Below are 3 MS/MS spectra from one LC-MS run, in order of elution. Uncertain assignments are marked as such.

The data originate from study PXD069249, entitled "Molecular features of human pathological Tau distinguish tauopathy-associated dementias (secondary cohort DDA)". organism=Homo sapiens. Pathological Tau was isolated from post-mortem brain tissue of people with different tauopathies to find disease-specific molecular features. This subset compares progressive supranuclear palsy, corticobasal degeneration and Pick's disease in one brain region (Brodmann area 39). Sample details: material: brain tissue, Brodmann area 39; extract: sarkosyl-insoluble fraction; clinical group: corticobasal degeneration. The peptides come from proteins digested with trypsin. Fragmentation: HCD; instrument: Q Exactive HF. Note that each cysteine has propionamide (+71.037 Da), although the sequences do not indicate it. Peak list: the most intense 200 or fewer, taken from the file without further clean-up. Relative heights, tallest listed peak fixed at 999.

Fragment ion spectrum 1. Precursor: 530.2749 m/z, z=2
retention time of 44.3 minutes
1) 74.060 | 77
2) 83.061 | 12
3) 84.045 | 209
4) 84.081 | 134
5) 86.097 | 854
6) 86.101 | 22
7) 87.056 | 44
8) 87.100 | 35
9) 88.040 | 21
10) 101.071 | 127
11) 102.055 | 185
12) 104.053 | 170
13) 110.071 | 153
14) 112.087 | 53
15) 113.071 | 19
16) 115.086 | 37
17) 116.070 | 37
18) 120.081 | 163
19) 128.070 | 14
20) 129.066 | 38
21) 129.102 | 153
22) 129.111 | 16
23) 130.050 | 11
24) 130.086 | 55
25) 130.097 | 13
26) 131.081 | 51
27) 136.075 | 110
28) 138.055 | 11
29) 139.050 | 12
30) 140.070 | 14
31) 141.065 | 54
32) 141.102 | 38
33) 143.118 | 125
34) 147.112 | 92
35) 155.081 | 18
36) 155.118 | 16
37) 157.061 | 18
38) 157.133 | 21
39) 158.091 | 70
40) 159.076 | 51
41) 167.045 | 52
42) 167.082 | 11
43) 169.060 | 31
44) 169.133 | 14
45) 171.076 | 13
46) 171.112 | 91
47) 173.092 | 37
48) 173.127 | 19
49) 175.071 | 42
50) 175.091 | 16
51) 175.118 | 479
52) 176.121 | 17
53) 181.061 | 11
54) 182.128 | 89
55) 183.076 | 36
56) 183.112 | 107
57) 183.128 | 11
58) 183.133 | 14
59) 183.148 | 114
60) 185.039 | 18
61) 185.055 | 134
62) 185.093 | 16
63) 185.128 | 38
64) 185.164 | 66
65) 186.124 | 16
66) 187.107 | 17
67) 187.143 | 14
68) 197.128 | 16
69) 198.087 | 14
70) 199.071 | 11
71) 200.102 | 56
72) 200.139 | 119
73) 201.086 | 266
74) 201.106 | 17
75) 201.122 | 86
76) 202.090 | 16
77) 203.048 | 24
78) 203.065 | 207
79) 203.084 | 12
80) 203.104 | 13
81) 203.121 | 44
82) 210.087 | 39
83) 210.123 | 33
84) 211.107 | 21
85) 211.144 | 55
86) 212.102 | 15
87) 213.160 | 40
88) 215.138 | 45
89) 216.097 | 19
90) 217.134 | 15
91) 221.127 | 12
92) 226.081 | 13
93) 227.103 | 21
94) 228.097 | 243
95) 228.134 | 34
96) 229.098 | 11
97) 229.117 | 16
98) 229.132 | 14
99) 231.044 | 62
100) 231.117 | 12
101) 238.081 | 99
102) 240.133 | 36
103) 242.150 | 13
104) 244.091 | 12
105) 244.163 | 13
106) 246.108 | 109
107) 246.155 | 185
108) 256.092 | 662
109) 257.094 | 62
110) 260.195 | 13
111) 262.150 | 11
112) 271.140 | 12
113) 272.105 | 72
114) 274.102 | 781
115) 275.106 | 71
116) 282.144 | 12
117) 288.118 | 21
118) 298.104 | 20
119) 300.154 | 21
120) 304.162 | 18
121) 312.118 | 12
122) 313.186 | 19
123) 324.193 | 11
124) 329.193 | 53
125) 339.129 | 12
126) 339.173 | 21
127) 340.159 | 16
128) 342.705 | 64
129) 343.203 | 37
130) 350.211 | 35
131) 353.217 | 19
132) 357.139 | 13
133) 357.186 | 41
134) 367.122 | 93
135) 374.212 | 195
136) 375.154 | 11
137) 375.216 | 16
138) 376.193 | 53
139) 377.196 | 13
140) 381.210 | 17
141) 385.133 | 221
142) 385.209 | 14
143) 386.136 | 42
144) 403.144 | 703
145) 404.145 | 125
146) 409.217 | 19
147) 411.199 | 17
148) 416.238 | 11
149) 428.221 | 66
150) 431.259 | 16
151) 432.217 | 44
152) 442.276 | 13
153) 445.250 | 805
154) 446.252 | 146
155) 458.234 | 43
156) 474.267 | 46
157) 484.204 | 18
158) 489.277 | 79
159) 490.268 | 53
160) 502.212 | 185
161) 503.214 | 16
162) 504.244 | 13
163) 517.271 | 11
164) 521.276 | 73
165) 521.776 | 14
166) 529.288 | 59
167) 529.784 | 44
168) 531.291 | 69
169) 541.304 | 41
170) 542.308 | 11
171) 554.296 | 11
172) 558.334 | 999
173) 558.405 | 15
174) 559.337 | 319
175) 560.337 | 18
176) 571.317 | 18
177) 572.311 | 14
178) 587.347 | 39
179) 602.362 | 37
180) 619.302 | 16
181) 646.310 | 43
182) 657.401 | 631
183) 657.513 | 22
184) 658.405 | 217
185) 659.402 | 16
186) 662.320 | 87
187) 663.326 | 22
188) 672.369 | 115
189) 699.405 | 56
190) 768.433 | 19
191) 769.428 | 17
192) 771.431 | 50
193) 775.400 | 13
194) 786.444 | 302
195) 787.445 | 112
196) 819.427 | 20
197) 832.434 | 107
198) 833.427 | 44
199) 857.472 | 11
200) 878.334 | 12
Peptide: (fo)-SSAEVIAQAR 0.65 / SS(fo)AEVIAQAR 0.10 / S(fo)SAEVIAQAR 0.10
Too few site-determining ions to place the modification firmly.
Neutral mass: 1058.535 Da
Explained peaks for the first candidate: E-H2O immonium at 84.045, L/I immonium at 86.097, L/I immonium 13C at 87.100, a1 at 88.040, Q immonium at 101.071, E immonium at 102.055, R-NH3 immonium at 112.087, R immonium at 129.111, int. SA-CO at 131.081, int. SA-H2O at 141.065, int. IA-CO at 157.133, y1-NH3 at 158.091, int. SA at 159.076, int. AE-CO at 173.092, a2 at 175.071, y1 at 175.118, y1 13C at 176.121, int. AE-H2O at 183.076, b2-H2O at 185.055, int. IA at 185.128, int. VI-CO at 185.164, int. AQ at 200.102, int. AE at 201.086, int. AQ 13C at 201.106, int. EV-CO at 201.122, int. AE 13C at 202.090, b2 at 203.065, int. EV-H2O at 211.107, int. VI at 213.160, int. EV at 229.117, y2-NH3 at 229.132, a3 at 246.108, y2 at 246.155, b3-H2O at 256.092, b3-H2O 13C at 257.094, int. AQA at 271.140, b3 at 274.102, b3 13C at 275.106, int. AEV-H2O at 282.144, int. SAE at 288.118, int. AEV at 300.154, int. IAQ at 313.186, y3-NH3 at 357.186, y3 at 374.212, y3 13C at 375.216, b4-H2O at 385.133, y7-NH3++ at 385.209, b4-H2O 13C at 386.136, b4 at 403.144, b4 13C at 404.145, y4-NH3 at 428.221, y4 at 445.250, y4 13C at 446.252, b5-H2O at 484.204, b5 at 502.212, b5 13C at 503.214, y5-NH3 at 541.304, y5-NH3 13C at 542.308, y5 at 558.334, y5 13C at 559.337, y5 13C2 at 560.337, y6 at 657.401, y6 13C at 658.405, y7-H2O at 768.433, y7 at 786.444, y7 13C at 787.445, y8 at 857.472

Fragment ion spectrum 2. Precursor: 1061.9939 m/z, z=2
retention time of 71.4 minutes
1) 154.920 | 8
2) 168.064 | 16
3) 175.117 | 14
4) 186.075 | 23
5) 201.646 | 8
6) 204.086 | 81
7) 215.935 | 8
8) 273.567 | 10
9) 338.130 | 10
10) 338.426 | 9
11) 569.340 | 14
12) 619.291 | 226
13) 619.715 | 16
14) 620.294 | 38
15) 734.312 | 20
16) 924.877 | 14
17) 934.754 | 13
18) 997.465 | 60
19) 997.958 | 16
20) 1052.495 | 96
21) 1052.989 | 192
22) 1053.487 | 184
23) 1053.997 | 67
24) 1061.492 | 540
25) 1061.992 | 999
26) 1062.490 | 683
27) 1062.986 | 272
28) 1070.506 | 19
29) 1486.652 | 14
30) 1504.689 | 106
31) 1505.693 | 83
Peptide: ELGLREENEGVYN(deam)GSWGGR 0.90
Bonds covered: 6 of 18
Neutral mass: 2121.973 Da
Explained peaks: y1 at 175.117, b5 at 569.340, y6 at 619.291, y6 13C at 620.294, y7 at 734.312, y18++ at 997.465, y18++ 13C at 997.958, b9-H2O at 1052.495, precursor-H2O++ at 1052.989, precursor-H2O++ 13C at 1053.487, precursor-H2O++ 13C2 at 1053.997, precursor++ at 1061.992, precursor++ 13C at 1062.490, precursor++ 13C2 at 1062.986, b9 at 1070.506, b13-H2O at 1486.652, b13 at 1504.689, b13 13C at 1505.693

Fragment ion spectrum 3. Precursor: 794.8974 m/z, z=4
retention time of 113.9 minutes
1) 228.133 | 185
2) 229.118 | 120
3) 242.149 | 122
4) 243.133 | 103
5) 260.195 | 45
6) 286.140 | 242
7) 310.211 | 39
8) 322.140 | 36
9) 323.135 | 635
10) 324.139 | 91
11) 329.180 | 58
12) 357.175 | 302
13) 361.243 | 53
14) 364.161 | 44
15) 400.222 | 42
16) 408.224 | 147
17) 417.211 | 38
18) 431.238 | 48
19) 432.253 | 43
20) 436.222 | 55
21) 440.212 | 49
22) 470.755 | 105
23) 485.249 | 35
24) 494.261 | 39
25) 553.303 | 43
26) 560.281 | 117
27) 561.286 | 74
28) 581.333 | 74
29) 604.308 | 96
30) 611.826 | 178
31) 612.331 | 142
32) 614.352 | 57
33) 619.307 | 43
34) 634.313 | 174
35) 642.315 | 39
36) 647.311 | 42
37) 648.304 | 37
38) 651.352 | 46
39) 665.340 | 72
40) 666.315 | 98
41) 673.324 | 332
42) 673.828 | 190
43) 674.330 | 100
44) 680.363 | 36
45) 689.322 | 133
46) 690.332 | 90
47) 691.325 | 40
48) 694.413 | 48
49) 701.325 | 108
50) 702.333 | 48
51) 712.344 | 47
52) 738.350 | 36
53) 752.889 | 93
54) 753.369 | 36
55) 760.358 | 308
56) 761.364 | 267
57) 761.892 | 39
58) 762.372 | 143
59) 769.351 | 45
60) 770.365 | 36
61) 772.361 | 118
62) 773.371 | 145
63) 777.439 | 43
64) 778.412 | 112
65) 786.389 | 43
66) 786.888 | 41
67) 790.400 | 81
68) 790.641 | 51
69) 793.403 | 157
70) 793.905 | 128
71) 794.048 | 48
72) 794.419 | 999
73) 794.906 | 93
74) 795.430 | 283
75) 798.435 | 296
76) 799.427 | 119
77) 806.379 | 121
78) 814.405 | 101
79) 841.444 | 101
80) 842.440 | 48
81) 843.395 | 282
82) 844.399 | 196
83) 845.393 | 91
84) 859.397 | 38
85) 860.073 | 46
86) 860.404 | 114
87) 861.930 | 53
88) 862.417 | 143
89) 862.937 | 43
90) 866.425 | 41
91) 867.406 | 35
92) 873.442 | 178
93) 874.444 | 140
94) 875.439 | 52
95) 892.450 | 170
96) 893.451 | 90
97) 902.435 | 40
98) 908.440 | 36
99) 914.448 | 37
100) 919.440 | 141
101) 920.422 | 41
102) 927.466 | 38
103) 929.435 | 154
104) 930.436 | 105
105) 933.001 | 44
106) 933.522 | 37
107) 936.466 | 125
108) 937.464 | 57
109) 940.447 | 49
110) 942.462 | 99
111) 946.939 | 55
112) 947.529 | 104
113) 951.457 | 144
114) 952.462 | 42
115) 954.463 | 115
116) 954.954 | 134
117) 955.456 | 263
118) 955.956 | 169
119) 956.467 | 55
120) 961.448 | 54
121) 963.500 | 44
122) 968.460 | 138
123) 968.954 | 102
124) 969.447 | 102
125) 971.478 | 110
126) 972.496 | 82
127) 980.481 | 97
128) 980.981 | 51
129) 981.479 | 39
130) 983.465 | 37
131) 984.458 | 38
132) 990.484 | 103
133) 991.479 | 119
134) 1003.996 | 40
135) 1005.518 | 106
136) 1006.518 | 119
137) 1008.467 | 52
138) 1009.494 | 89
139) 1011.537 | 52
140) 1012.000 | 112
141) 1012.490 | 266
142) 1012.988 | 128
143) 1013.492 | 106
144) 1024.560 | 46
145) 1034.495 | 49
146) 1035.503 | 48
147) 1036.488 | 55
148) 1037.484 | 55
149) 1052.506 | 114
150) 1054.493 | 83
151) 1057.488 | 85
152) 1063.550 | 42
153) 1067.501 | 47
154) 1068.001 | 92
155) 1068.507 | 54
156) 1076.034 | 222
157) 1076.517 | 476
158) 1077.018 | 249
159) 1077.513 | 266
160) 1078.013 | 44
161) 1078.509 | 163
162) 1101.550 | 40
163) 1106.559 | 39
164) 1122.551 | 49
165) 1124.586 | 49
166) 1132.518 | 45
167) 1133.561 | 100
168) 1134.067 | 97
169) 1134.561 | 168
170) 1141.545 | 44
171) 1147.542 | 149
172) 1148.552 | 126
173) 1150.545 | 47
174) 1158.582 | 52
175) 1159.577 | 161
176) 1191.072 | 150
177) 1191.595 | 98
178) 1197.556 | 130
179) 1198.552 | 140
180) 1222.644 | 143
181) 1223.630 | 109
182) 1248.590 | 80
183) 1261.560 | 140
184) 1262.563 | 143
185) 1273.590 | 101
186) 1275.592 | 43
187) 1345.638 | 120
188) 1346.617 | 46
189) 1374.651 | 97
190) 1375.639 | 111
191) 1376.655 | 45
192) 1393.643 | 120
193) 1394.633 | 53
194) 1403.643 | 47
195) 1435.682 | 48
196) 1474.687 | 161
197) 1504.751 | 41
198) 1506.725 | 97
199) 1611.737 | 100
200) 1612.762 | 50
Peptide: QPNLETINLEWDHPEHPNGIM(ox)IGYTLK selected as M+1 0.90
Bonds covered: 13 of 26
Neutral mass: 3175.560 Da (M+1 peak)
Explained peaks: y2 at 260.195, int. GYT at 322.140, b3-NH3 at 323.135, b3-NH3 13C at 324.139, int. TIN at 329.180, int. NLE at 357.175, y3 at 361.243, int. HPE at 364.161, b4-NH3 at 436.222, y5 at 581.333, y11++ at 611.826, y11++ 13C at 612.331, b6-NH3 at 666.315, y12++ at 680.363, y6 at 694.413, b7-H2O at 778.412, precursor-NH3++++ at 790.400, y7 at 841.444, y15++ at 861.930, b8-H2O at 892.450, b8-H2O 13C at 893.451, y23+++ at 908.440, y16++ at 919.440, b16-H2O++ at 968.460, b16-H2O++ 13C at 968.954, b16-H2O++ 13C2 at 969.447, y17-CH4SO++ at 980.481, y17-CH4SO++ 13C at 980.981, y17-CH4SO++ 13C2 at 981.479, b9-H2O at 1005.518, b9-NH3 at 1006.518, y9 at 1011.537, y17++ at 1012.490, y17++ 13C at 1012.988, y17++ 13C2 at 1013.492, y18-H2O++ at 1068.001, y18-H2O++ 13C at 1068.507, y19-CH4SO++ at 1101.550, y19++ at 1133.561, y19++ 13C at 1134.067, b10-H2O at 1134.561, y11 at 1222.644, b12-H2O at 1435.682, b26-NH3++ at 1506.725